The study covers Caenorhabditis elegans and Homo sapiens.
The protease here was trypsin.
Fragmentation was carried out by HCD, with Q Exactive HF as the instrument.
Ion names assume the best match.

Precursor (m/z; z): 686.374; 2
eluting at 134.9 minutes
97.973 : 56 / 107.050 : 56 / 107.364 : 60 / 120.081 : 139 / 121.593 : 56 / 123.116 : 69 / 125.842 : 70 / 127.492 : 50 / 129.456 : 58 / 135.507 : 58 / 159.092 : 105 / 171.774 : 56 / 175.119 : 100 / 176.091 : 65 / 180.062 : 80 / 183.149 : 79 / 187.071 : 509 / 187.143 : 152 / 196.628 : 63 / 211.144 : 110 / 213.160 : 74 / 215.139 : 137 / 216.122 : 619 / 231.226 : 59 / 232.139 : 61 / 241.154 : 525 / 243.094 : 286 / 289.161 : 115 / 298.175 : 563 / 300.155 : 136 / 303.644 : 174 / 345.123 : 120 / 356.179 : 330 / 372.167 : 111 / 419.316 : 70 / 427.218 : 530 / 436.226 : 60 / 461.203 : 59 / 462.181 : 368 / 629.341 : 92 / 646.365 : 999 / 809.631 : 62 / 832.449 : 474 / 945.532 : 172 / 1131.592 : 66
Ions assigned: y1 +R = 175.119, y2 +G = 232.139, y3 +G = 289.161, y4 +F = 436.226, y6 +PL = 646.365, y7 +W = 832.449, y8 +L = 945.532, y10 +GE = 1131.592, b2 +(+27.99)-VL = 241.154, b3 +G = 298.175, b4 +E = 427.218, y6-NH3 = 629.341, a2 = 213.160, internal-PL-CO = 183.149, internal-GE = 187.071, internal-PL = 211.144, internal-LGE = 300.155, imm(F) = 120.081, imm(W) = 159.092
Matches:
#1 (+27.99)-VLGELWPLFGGR | 85%
Molecular formula: C66H98N16O16
Theoretical neutral mass: 1370.7347 Da
Share of listed intensity explained: 59%
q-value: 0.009
Order not shown by the fragments: V1-L2, P7-L8